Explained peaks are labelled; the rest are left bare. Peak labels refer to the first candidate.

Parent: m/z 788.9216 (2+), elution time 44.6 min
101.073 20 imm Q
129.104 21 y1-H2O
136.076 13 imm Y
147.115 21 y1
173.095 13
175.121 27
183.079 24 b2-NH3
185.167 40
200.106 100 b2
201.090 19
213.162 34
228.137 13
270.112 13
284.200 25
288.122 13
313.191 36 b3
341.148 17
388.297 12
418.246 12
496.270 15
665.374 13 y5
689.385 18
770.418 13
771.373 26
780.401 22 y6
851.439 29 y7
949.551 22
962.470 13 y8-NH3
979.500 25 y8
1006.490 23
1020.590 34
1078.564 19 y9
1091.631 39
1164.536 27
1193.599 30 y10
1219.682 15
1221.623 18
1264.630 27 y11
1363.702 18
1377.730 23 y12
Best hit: AQLADVQADYQNLK
Estimated confidence: good, 90%
Formula: C68H109N19O24; Monoisotopic mass: 1575.7893 Da; Precursor error: +24.9 ppm; Explained intensity: 46%; Cleavages seen: 9 of 13; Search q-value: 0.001; From protein: Plasmid recombination protein (KIJ07_04660, A0ABS7V3U8); Residues: 289-302; Protein's organism: Leuconostoc gelidum; Neutral mass: 1575.829 Da; Order not shown by the fragments: A1-Q2, Y10-L13

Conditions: Experimental condition: material: bacterial cells; medium: meat simulation medium; time: exponential growth phase. Digestion: trypsin. Instrument and fragmentation method: Q Exactive HF-X, HCD.